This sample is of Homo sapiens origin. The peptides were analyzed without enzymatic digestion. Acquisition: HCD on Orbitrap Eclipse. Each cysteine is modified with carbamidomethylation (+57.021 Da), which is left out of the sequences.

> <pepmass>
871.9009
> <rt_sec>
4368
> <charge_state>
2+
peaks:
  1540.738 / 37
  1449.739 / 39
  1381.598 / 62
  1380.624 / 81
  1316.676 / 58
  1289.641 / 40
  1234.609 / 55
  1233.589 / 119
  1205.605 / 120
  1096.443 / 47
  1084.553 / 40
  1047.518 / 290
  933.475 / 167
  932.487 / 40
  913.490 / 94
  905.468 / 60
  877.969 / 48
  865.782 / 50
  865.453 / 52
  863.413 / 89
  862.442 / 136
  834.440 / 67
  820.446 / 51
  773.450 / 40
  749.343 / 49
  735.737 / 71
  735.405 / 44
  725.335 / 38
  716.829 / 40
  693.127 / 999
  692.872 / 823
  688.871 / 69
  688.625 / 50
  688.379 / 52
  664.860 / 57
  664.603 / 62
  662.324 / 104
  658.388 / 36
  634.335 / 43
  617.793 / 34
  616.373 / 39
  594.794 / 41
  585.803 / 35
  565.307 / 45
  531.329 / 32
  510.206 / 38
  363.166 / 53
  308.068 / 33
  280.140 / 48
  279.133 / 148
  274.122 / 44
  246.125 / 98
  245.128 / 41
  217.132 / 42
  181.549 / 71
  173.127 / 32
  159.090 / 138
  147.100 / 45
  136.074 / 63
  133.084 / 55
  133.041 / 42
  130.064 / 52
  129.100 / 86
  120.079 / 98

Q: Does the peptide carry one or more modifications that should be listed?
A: Yes, the peptide is modified: oxidation on M12.

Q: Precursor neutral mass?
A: (m/z − 1.00728) × 2 = 1741.787 Da.

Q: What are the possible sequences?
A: DGYRGISLANWM[+15.9949]CLA (99%)

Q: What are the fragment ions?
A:
y3 363.166
y4 510.206
b6 662.324
b7 749.343
b8 862.442
b9 933.475
b10 1047.518
b11 1233.589
b12 1380.624
a8 834.440
a11 1205.605
Imm-C(cam) 133.041
Imm-Y 136.074
Imm-W 159.090